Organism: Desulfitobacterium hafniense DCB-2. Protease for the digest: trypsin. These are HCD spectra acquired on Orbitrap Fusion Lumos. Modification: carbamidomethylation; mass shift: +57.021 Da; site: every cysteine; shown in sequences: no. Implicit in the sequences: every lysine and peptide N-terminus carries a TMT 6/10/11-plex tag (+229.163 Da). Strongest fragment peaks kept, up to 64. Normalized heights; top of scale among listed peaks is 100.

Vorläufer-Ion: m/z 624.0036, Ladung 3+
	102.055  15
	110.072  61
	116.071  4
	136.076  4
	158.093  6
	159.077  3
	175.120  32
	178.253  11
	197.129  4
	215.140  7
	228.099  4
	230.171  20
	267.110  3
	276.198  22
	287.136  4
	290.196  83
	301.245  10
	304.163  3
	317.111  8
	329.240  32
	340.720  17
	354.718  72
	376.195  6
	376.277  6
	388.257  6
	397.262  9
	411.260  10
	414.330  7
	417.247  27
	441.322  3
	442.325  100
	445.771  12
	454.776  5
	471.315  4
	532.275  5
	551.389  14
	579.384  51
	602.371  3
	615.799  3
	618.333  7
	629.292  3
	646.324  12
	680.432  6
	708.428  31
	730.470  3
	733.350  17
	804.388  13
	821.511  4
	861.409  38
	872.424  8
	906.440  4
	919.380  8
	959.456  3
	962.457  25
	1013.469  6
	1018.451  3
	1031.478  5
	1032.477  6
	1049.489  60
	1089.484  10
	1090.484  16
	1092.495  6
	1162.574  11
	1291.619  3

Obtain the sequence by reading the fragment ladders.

The precursor has m/z 624.0036 and charge 3+, which gives a neutral mass of 1868.989 Da.

Series: y; read from: C-terminus; start: water plus a proton (19.018):
y1 175.120: +156.102 = R
y2 304.163: +129.043 = E
y3 417.247: +113.084 = L/I
y4 532.275: +115.028 = D
y5 646.324: +114.049 = N
y6 733.350: +87.026 = S
y7 804.388: +71.038 = A
y8 861.409: +57.021 = G
y9 962.457: +101.048 = T
y10 1049.489: +87.032 = S
y11 1162.574: +113.085 = L/I
y12 1291.619: +129.045 = E
The gap from the last y ion to the whole peptide (MH+) is 578.38, which corresponds to a stretch that the mass alone does not identify

b ladder as read from the N-terminus, with a proton (1.007) as the base:
b1 329.240: +328.233 = V with the terminal +229.16
b2 442.325: +113.085 = L/I
b3 579.384: +137.059 = H
b4 708.428: +129.044 = E
b5 821.511: +113.083 = L/I

Assigned peptide VLHEISTGASNDLER, theoretical mass 1868.979 Da. Note that the steps do not separate L from I.

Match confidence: 0.99
Marked peaks:
E immonium 102.055
H immonium 110.072
y1-17 158.093
int. TG 159.077
y1 175.120
tag ion 230.171
int. HE 267.110
y2-17 287.136
b3^2+ 290.196
a1 301.245
y2 304.163
int. SND 317.111
b1 329.240
b4^2+ 354.718
b5^2+ 411.260
a2 414.330
y3 417.247
b2 442.325
b6-18^2+ 445.771
b6^2+ 454.776
y4 532.275
a3 551.389
b3 579.384
p-17^3+ 618.333
y5-17 629.292
y5 646.324
a4 680.432
b4 708.428
y6 733.350
y7 804.388
b5 821.511
y8 861.409
y9 962.457
y10-18 1031.478
y10-18 isotope 1032.477
y10 1049.489
y11 1162.574
y12 1291.619